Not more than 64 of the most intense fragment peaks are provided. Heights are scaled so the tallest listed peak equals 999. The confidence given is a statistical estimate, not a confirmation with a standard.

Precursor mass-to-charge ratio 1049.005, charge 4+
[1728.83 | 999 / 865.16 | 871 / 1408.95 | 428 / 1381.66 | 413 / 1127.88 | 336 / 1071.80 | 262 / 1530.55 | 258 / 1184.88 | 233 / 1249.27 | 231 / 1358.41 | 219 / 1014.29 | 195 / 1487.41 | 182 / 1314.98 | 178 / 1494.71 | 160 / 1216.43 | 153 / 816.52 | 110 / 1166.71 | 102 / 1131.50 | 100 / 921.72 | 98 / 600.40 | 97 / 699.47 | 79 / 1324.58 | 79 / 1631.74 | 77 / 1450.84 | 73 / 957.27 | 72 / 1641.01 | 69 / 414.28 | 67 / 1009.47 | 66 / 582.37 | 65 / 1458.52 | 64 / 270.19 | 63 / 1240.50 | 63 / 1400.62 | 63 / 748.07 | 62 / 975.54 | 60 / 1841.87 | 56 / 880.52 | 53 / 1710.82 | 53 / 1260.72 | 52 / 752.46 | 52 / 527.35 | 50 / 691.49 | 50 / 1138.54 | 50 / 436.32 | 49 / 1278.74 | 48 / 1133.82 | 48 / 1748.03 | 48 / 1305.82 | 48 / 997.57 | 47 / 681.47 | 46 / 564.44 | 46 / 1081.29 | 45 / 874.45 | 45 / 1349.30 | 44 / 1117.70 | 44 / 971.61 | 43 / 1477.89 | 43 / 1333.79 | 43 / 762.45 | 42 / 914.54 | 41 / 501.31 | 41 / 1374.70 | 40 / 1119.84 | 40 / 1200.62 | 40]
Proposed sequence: VSTLQAVSGAGYSGVTSMEIIDNAIPHIGGEEEKMETESR
Certainty: 99%
Modifications: none
Theoretical neutral mass: 4191.9940 Da
Explained intensity: 82%
Measured neutral mass: 4191.991 Da
Order not shown by the fragments: V1-A6, S8-A10, S13-G14, N23-A24, G30-E31, M35-R40
What each peak is: 270.19: b3-H2O; 501.31: a5; 582.37: b6-H2O; 600.40: b6; 681.47: b7-H2O; 691.49: y12^2; 699.47: b7; 748.07: y13^2; 752.46: y6; 816.52: y14^2; 865.16: y15^2; 880.52: y7; 914.54: b10; 921.72: y16^2; 971.61: b11; 1009.47: y8; 1014.29: y18^2; 1071.80: y19^2; 1127.88: y20^2; 1138.54: y9; 1184.88: y21^2; 1216.43: y35-H2O^3; 1249.27: y22^2; 1260.72: b14-H2O; 1278.74: b14; 1314.98: y23^2; 1324.58: y11; 1349.30: y24-H2O^2; 1358.41: y24^2; 1381.66: y12; 1408.95: y25^2; 1450.84: a16; 1458.52: y26^2; 1494.71: y13; 1530.55: y28^2; 1631.74: y14; 1710.82: y15-H2O; 1728.83: y15; 1748.03: y33^2; 1841.87: y16

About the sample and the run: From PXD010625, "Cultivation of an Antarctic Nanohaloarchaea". Sample details: run type: fraction series; organism: Candidatus Nanohaloarchaeum antarcticus with Halorubrum lacusprofundi (enrichment co-culture); material: cells (whole cell protein extract); extract: SDS-PAGE gel slice, in-gel trypsin digest; fraction: gel slice below 52 kDa. Proteolytic enzyme: trypsin. Measurements were performed with Orbitrap Fusion Lumos as the instrument. Fragment m/z values are accurate only to about 0.5.